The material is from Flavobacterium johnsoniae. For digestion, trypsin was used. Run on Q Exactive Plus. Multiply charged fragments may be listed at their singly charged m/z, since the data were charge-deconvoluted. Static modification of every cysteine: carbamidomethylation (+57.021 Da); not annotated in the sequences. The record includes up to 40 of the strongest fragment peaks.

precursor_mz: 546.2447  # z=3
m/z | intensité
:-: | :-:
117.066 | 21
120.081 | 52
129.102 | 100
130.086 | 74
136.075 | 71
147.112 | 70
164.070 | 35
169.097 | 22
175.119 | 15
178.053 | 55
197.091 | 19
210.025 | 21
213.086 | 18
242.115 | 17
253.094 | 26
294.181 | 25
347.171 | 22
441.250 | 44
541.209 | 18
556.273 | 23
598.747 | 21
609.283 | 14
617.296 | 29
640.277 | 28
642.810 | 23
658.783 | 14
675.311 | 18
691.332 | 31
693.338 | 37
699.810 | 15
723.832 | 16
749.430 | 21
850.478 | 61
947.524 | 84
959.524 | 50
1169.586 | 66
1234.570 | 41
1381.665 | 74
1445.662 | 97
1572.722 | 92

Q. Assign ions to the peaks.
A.
147.112 → y1 +K
294.181 → y2 +F
441.250 → y3 +F
556.273 → y4 +D
693.338 → y5 +H
347.171 → y5^2
617.296 → y9^2
1445.662 → y11 +PD
541.209 → b4
598.747 → b9^2
129.102 → y1-18
130.086 → y1-17
1169.586 → y9-64
1381.665 → y11-64
164.070 → a1
120.081 → imm. F
136.075 → imm. Y

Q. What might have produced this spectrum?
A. [+27.9949]-YPDHM[+15.9949]KQHDFFK
Estimated confidence: 85%
Other contenders: none

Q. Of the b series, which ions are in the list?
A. b4 and b9.

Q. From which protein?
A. Green fluorescent protein (GFP, P42212, Aequorea victoria), residues 74 to 85.

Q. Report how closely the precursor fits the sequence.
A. The theoretical m/z is 546.2453, which gives an error of -1.1 ppm.